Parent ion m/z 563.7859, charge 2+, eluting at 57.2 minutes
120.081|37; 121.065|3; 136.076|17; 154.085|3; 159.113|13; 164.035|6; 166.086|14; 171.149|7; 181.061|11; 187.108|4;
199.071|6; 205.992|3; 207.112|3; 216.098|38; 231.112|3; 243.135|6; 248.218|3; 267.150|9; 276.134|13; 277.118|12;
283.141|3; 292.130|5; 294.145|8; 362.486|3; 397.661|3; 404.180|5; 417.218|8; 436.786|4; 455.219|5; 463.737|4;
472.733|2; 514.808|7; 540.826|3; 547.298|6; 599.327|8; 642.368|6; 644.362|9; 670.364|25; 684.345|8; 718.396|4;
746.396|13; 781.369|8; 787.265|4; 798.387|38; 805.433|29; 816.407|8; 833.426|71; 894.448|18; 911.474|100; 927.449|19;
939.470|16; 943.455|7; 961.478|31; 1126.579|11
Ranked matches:
1. SQINRAYQF - 99%
Molecular formula: C50H75N15O15; Mass error: +0.5 ppm; Matched intensity: 72%; Backbone bonds with an ion: 7 of 8; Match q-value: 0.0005; Observed mass: 1125.557 Da; Order taken from the database: S1-Q2
Matched peaks: 166.086 [y1], 294.145 [y2], 684.345 [y5], 798.387 [y6], 911.474 [y7], 216.098 [b2], 599.327 [b5], 670.364 [b6], 833.426 [b7], 417.218 [b7^2], 961.478 [b8], 276.134 [y2-18], 277.118 [y2-17], 781.369 [y6-17], 894.448 [y7-17], 199.071 [b2-17], 816.407 [b7-17], 472.733 [b8-17^2], 642.368 [a6], 805.433 [a7], 292.130 [int. YQ], 120.081 [imm F], 136.076 [imm Y]

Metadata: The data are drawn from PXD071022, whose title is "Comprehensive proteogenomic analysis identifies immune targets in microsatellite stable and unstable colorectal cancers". The sample originates from Homo sapiens. Sample details: material: primary tumor tissue (colon); clinical group: gastrointestinal stromal tumor; extract: HLA class I peptides (W6/32 immunoprecipitation). No digest: the peptides were measured without adding a protease. Mass spectrometer used: Orbitrap Ascend.